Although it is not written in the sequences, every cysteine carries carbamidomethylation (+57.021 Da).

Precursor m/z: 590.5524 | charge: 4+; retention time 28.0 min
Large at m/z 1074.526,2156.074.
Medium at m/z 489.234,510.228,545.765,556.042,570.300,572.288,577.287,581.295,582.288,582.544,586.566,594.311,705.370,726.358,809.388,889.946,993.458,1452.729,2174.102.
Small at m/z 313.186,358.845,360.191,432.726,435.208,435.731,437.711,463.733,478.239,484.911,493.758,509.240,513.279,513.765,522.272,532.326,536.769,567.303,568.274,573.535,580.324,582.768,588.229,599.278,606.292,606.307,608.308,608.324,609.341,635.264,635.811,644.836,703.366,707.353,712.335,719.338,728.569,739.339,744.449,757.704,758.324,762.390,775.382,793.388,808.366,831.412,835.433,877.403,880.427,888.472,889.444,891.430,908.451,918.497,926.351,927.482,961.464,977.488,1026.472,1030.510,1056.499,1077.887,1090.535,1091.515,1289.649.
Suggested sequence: GQPREP[Oxidation]QVYTLPPSREEMTK [0.55] / GQP[Oxidation]REPQVYTLPPSREEMTK [0.15] / anything else [0.30]
Ions assigned (best match): y9 at 1074.526; y18-H2O at 2156.074; y18 at 2174.102; b7 at 809.388; y12^2+ at 726.358; y8^2+ at 489.234; y10^2+ at 594.311; y6 at 793.388; y11^2+ at 644.836; b8-NH3 at 891.430; y6-H2O at 775.382; int(PSREE) at 599.278; b18^2+ at 1056.499; y8 at 977.488; y14-NH3^2+ at 831.412; y17-NH3^2+ at 1030.510; b5 at 568.274; b8 at 908.451; y9^3+ at 358.845; y7 at 880.427

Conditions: Digestion: trypsin. Acquisition was done on Q Exactive.